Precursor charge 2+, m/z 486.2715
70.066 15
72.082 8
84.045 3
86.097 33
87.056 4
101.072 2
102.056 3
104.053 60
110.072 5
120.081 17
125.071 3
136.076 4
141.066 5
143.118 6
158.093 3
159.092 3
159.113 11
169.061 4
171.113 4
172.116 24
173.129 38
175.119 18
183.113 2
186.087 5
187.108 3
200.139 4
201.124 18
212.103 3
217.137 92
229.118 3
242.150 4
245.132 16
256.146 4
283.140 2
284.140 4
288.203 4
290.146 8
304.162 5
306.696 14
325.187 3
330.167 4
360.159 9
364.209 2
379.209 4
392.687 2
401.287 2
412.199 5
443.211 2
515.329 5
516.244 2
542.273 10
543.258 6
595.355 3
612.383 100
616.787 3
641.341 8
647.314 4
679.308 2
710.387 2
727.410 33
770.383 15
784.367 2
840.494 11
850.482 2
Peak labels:
y1 +R: 175.119
y2 +L: 288.203
y3 +I: 401.287
y4 +N: 515.329
y5 +P: 612.383
y5^2+: 306.696
y6 +D: 727.410
y6^2+: 364.209
y7 +L: 840.494
b2 +ML: 245.132
b3 +D: 360.159
y1-NH3: 158.093
y5-NH3: 595.355
y6-NH3: 710.387
a2: 217.137
int(PN): 212.103
int(LD): 229.118
int(PNI): 325.187
immonium P: 70.066
immonium L/I: 86.097
immonium N: 87.056
immonium M: 104.053
Putative peptide: MLDPNILR
Reliability: 0.99
Matched intensity: 62%
Backbone bonds with an ion: 7 of 7
Source protein: Serine--tRNA ligase (serS, Q7N6E7)
Likely interfering peptide: SLEVYFGR, 2+, precursor 485.75. Ions: b2 201.124, b3 330.167, y3 379.209, y4 542.273, y5 641.341, y6 770.383

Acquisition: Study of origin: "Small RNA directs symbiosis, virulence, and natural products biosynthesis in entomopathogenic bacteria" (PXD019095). The sample derives from Photorhabdus laumondii. The digest was prepared with trypsin. MS instrument: Q Exactive.